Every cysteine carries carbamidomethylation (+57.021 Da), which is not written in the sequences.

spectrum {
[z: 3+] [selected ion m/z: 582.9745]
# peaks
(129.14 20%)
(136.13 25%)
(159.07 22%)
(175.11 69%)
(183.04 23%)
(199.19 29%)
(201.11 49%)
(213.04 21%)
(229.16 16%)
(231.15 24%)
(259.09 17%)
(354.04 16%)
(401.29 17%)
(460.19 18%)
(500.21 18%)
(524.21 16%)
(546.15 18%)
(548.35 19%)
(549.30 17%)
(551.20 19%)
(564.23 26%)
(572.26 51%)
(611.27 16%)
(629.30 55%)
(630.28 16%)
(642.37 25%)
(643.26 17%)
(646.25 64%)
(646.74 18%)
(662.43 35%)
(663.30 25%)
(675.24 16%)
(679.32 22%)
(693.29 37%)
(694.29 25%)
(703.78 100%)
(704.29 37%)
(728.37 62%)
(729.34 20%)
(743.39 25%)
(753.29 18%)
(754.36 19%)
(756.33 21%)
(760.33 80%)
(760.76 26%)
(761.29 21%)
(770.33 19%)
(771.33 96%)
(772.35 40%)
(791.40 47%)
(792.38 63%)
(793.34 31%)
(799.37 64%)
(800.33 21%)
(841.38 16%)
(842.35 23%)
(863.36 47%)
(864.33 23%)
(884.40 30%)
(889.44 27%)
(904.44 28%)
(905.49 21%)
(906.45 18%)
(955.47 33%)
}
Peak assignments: y1 175.11; b2-NH3 183.04; y4 564.23; b6 642.37; y5-H2O 675.24; y5 693.29; b7 771.33; b7 M+1 772.35; y6 792.38; y6 M+1 793.34; y7 863.36; y7 M+1 864.33; b8 884.40; b9 955.47
Rank 1: KAPPTFEIAVEM(+15.99)LER
Chance of being right: 99%
Mods: oxidation on M12 | Elemental formula: C78H127N19O24S | Calculated mass: 1745.9022 Da | Error: -0.3 ppm | Explained intensity: 28% | Cleavages seen: 7 of 14 | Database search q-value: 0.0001 | Protein: Single-stranded nucleic acid binding R3H (Tery_3015, Q110A4) | Protein's organism: Trichodesmium erythraeum | Precursor neutral mass: 1745.902 Da

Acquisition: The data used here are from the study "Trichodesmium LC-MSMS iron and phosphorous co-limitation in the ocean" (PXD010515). The sample material stems from Trichodesmium erythraeum IMS101. Sample details: strain: IMS101. Digestion enzyme: trypsin. Spectrometer: Orbitrap Fusion. Low-resolution MS/MS; allow 0.5 m/z on fragment masses.